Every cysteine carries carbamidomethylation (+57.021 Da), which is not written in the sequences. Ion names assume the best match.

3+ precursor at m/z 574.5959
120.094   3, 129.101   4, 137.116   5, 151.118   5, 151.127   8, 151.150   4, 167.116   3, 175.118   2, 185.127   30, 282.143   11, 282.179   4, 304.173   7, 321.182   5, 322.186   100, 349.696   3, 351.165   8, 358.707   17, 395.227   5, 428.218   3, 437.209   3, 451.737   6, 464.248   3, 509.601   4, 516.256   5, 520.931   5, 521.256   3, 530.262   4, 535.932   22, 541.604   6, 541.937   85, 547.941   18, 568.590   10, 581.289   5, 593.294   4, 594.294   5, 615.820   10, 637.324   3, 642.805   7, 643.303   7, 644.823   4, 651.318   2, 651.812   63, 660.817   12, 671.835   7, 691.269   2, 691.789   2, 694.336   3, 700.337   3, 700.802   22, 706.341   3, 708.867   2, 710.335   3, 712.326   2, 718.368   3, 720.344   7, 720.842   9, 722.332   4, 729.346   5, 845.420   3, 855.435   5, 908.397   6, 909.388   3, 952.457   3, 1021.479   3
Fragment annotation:
167.116,y1-H2O
185.127,y1
282.143,b2
304.173,y2-H2O
322.186,y2
349.696,y5-H2O²⁺
351.165,b3-H3PO4
358.707,y5²⁺
395.227,internal LR(+10)D
437.209,y3
451.737,y7²⁺
464.248,b4-H3PO4
516.256,y8²⁺
541.937,prec-H3PO4³⁺
568.590,prec-H2O³⁺
593.294,b5-H3PO4
594.294,b10-H3PO4²⁺
637.324,y10²⁺
651.812,b11-H3PO4²⁺
671.835,y11-H3PO4²⁺
691.269,b5
691.789,b11-H2O²⁺
700.802,b11²⁺
720.344,b12-H3PO4²⁺
720.842,b12-H3PO4²⁺+i
722.332,b6-H3PO4
729.346,y12-H3PO4²⁺
908.397,b8-H3PO4
909.388,b8-H3PO4+i
1021.479,b9-H3PO4
Best hit: R(+10)DS(ph)LEEGELR(+10)DHR(+10)
Confidence in the match: very high
Mods: a heavy SILAC label on R1, phosphorylation on S3, a heavy SILAC label on R10 and a heavy SILAC label on R13
Chemical formula: C46[13C]18H107N12[15N]12O28P
Precursor error: -0.8 ppm
Share of listed intensity explained: 71%
Bond coverage: 8 of 12
Taxon: Homo sapiens
Order not fixed by the main ion series: R1-D2, L4-E5, G7-E8, L9-R10

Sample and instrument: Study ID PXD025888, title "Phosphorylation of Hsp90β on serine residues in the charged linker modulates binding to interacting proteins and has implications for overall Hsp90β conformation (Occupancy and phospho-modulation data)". Sample species: Homo sapiens. Recorded on Orbitrap Fusion.